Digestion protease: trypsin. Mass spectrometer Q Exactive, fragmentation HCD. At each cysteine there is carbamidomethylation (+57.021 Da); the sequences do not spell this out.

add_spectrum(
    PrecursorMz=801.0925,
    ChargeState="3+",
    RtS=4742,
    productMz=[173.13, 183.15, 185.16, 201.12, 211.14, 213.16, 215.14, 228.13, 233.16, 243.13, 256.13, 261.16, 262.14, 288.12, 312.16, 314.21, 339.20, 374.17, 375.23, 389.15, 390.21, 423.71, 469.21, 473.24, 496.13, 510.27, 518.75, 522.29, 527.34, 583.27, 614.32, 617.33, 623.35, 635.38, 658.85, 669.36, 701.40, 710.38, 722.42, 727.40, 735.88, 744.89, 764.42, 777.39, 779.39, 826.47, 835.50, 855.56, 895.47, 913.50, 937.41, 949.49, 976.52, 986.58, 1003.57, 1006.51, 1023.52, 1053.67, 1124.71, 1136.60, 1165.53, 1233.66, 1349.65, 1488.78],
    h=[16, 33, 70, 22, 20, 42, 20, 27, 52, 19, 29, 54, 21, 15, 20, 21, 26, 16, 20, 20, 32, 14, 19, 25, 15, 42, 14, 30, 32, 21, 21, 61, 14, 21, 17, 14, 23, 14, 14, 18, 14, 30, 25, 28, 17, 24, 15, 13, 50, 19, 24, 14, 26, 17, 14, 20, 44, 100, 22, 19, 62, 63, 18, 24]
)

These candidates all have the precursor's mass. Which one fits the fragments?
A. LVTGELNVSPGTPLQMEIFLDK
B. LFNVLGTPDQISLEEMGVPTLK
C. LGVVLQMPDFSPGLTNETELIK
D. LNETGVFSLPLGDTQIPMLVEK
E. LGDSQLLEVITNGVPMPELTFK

Choose A, LVTGELNVSPGTPLQMEIFLDK. Totals of matched b and y ions: 17 for A, 1 for B, 0 for C, 3 for D and 2 for E.

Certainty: secure
Marked peaks: a2+ at 185.16; b2+ at 213.16; PGT internal at 256.13; y2+ at 262.14; TGE internal at 288.12; b3+ at 314.21; PLQ internal at 339.20; MEI internal at 374.17; y3+ at 375.23; QME internal at 389.15; EIF internal at 390.21; y4+ at 522.29; y10++ at 617.33; y5+ at 635.38; y11-H2O++ at 658.85; b7-NH3+ at 710.38; b7+ at 727.40; y13-H2O++ at 735.88; y13++ at 744.89; y6+ at 764.42; b8+ at 826.47; y7+ at 895.47; b9+ at 913.50; y8+ at 1023.52; y9+ at 1136.60; y10+ at 1233.66; y13+ at 1488.78